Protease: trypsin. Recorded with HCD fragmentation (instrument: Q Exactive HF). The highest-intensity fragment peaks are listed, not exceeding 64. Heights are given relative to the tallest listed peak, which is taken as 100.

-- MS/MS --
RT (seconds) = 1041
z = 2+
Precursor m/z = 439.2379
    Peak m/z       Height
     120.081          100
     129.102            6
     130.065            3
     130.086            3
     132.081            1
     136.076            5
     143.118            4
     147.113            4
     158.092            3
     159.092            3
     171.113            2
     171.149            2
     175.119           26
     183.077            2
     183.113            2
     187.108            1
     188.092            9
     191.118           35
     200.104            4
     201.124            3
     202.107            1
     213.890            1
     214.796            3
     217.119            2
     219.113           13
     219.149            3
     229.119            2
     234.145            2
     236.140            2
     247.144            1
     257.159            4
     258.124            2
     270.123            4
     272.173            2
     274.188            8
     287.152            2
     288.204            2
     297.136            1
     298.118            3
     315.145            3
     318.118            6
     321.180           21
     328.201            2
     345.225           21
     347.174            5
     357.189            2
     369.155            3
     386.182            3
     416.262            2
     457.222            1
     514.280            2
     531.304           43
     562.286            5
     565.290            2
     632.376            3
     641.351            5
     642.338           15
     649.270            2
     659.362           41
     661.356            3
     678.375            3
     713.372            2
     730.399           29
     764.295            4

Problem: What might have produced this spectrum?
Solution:
* FAQWAVR [0.99]

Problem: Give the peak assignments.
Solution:
120.081 immonium F
143.118 int. AV-CO
158.092 y1-NH3
159.092 immonium W
171.113 int. AV
175.119 y1
191.118 a2
200.104 int. AQ
219.113 b2
257.159 y2-NH3
258.124 int. WA
274.188 y2
287.152 int. QW-CO
315.145 int. QW
328.201 y3-NH3
345.225 y3
347.174 b3
357.189 y6-NH3^2
386.182 int. AQW
457.222 int. AQWA
514.280 y4-NH3
531.304 y4
642.338 y5-NH3
659.362 y5
713.372 y6-NH3
730.399 y6